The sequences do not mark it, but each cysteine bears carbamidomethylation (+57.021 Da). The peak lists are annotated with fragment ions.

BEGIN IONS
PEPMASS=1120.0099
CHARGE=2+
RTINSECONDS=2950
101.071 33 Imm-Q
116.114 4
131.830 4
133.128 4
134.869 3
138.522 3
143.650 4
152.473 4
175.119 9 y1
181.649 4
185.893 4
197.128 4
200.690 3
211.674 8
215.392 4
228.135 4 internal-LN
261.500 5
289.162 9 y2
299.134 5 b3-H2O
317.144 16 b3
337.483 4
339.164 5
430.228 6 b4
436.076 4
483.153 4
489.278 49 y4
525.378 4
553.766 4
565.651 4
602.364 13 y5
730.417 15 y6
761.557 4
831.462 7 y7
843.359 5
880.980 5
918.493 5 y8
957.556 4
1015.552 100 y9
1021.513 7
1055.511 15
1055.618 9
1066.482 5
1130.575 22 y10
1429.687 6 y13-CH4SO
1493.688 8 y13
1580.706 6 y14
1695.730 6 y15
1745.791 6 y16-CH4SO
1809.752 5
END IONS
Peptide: TSQLNDSSEM[Oxidation]DPSTQISLNR
Certainty: 99%
PTMs: oxidation on M10
Chemical formula: C88H147N27O39S
Calculated monoisotopic mass: 2238.0070 Da
Error: -0.8 ppm
Share of listed intensity explained: 69%
Protein match: TBC1 domain family member 31 (TBC1D31, Q96DN5)
Location: 1008-1027
Organism: Homo sapiens
Measured neutral mass: 2238.005 Da
Residues whose order the peaks leave open: T1-Q3, S8-M10, S17-L18

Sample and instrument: The biological material was derived from Homo sapiens. SILAC-labelled resting and IL-2-stimulated (5 min) T lymphocytes were mixed, nuclei isolated, proteins digested, phosphopeptides enriched with TiO2 beads and fractionated; LC-MS/MS on a Q Exactive. Conditions of this sample: material: T lymphocyte nuclei; extract: TiO2 phosphopeptide enrichment; silac mix: resting vs IL-2 stimulated 5 min. Protease: trypsin. Tandem mass spectra were obtained by HCD.